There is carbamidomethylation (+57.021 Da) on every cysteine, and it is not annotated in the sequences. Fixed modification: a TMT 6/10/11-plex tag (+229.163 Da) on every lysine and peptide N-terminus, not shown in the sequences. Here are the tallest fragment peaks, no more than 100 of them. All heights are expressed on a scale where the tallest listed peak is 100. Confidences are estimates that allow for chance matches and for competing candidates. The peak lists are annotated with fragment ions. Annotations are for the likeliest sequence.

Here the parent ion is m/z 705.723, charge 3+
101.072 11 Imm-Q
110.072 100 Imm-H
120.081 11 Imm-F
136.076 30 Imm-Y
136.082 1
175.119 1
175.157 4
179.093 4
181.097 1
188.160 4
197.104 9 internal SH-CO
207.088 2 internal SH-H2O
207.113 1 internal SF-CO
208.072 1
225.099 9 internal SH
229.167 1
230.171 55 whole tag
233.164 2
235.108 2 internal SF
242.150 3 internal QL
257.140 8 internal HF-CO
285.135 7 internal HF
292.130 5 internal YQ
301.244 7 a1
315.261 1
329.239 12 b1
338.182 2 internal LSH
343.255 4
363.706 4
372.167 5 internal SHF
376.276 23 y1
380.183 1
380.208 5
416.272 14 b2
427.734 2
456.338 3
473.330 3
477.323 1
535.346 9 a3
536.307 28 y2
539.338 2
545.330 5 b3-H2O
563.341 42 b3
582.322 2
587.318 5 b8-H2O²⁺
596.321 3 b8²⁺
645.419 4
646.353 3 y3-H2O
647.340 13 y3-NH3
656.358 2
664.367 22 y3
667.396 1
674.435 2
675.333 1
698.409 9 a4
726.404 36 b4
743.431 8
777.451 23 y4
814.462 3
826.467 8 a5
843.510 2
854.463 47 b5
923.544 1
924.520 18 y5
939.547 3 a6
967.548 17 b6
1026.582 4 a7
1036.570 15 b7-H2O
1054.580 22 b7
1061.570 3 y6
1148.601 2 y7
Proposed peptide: VSFYQLSHFLQCK (99%)
Monoisotopic mass: 2114.1389 Da; Intensity explained: 90%; Cleavages seen: 12 of 12; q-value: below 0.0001; From protein: Sarcoplasmic/endoplasmic reticulum calcium ATPase 2 (Atp2a2, O55143); Species: Mus musculus; Order not shown by the fragments: none

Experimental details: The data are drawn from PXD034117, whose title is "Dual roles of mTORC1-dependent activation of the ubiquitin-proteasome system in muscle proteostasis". The sample was taken from Mus musculus. Recorded for this sample: material: skeletal muscle. Proteins were subjected to digestion with trypsin. Instrument of acquisition: Q Exactive HF.